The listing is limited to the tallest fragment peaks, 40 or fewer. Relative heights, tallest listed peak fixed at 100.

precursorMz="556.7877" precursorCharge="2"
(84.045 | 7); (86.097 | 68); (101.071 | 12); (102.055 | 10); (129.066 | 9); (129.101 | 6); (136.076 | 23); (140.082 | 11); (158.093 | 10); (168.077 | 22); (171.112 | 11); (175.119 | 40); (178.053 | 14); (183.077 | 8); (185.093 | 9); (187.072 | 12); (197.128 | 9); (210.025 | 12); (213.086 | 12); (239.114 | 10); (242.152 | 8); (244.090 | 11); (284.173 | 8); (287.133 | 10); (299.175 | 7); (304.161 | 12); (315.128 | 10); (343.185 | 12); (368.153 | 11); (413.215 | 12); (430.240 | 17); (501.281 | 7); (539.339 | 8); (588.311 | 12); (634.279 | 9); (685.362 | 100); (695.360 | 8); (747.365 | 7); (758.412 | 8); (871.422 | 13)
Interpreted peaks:
175.119 y1
430.240 y4
501.281 y5
588.311 y6
685.362 y7
343.185 y7 2+
871.422 y9
129.066 b2
242.152 b3
299.175 b4
158.093 y1-NH3
413.215 y4-NH3
101.071 a2
171.112 internal LG
185.093 internal PS
187.072 internal GE
84.045 imm(E-H2O)
86.097 imm(L/I)
102.055 imm(E)
Assignment: GALGEPSAPSAR, 0.99
Chemical formula: C46H77N15O17; Calculated mass: 1111.5622 Da; Error: -1.2 ppm; Intensity explained: 62%; Source protein: Centriole, cilia and spindle-associated protein (Ccsap, Q8QZT2); Residues: 70-81; Protein's organism: Mus musculus; Observed mass: 1111.561 Da

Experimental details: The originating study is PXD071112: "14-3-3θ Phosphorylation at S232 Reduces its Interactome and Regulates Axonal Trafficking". Sample organism: Mus musculus. Sample details: material: cerebral cortex; genotype: Cre control; sex: male; time: 3 months of age; extract: anti-14-3-3θ immunoprecipitation. Peptides were generated by digestion with trypsin. Fragmentation was carried out by HCD, with LTQ Orbitrap Velos as the instrument.